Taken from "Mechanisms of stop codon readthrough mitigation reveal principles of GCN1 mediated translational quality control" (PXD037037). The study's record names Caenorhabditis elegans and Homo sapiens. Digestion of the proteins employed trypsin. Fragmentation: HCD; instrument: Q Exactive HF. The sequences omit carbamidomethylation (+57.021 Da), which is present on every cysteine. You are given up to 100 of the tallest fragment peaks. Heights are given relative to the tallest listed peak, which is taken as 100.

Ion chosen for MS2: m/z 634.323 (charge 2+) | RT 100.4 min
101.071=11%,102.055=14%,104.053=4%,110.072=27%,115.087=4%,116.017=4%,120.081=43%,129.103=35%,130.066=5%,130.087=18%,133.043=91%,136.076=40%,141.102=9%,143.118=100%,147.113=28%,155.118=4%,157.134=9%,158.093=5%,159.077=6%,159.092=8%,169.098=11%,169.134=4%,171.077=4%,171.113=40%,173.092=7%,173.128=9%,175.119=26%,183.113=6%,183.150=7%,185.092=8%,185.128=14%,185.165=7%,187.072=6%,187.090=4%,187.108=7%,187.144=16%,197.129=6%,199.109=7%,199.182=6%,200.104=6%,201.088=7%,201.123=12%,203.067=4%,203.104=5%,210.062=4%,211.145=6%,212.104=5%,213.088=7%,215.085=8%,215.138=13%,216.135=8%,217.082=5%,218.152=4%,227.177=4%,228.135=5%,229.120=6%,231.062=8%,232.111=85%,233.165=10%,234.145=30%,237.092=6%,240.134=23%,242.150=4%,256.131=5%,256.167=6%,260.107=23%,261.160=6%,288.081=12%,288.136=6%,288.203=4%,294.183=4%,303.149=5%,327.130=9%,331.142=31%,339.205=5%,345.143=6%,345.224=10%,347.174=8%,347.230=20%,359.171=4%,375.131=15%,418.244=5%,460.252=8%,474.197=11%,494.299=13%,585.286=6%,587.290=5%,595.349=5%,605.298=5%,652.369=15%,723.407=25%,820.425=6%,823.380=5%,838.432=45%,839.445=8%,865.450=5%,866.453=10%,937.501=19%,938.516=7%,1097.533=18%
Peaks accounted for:
ion	m/z
imm. F	120.081
y(1)-H2O	129.103
y(1)-NH3	130.087
imm. C(cam)	133.043
a(2)	143.118
y(1)	147.113
b(2)	171.113
y(2)-H2O	216.135
y(2)	234.145
a(3)	303.149
b(3)	331.142
internal DAGT	345.143
y(3)	347.230
y(9)-H2O++	460.252
y(4)	494.299
y(5)	595.349
y(6)	652.369
y(7)	723.407
y(8)-H2O	820.425
y(8)	838.432
y(9)	937.501
y(10)	1097.533
Candidates: {"AVCVDAGTFLSK": "firm"}
Modified residues: only the fixed ones | Elemental formula: C55H90N14O18S | Theoretical neutral mass: 1266.6278 Da | Explained intensity: 46% | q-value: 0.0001 | Source protein: fatty acid amide hydrolase (faah-2, Q17447) | Residues: 377-388 | Order not fixed by the main ion series: A1-V2